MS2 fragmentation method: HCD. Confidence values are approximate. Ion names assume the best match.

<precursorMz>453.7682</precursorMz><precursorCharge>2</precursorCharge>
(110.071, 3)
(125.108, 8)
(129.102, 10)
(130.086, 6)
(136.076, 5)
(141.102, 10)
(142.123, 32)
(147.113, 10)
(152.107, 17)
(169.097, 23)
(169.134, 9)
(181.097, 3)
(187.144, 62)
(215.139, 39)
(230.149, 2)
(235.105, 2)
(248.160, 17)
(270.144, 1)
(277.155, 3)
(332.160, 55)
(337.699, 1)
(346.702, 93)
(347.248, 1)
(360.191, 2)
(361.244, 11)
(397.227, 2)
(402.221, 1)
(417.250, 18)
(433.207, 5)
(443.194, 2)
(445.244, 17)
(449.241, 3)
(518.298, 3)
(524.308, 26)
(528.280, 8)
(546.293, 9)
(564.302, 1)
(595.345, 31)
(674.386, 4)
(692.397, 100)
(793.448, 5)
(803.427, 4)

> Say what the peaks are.
147.113 (y1 +K) | 248.160 (y2 +T) | 361.244 (y3 +I) | 524.308 (y4 +Y) | 595.345 (y5 +A) | 692.397 (y6 +P) | 346.702 (y6(2+)) | 793.448 (y7 +T) | 397.227 (y7(2+)) | 215.139 (b2 +LT) | 546.293 (b5 +PAY) | 129.102 (y1-18) | 130.086 (y1-17) | 230.149 (y2-18) | 674.386 (y6-18) | 337.699 (y6-18(2+)) | 528.280 (b5-18) | 187.144 (a2) | 518.298 (a5) | 141.102 (internal-PA-28) | 169.097 (internal-PA) | 235.105 (internal-AY) | 270.144 (internal-TPA) | 277.155 (internal-YI) | 332.160 (internal-PAY) | 433.207 (internal-TPAY) | 445.244 (internal-PAYI) | 449.241 (internal-AYIT) | 136.076 (imm. Y)

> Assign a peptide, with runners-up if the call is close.
LTPAYITK
Match confidence: near certain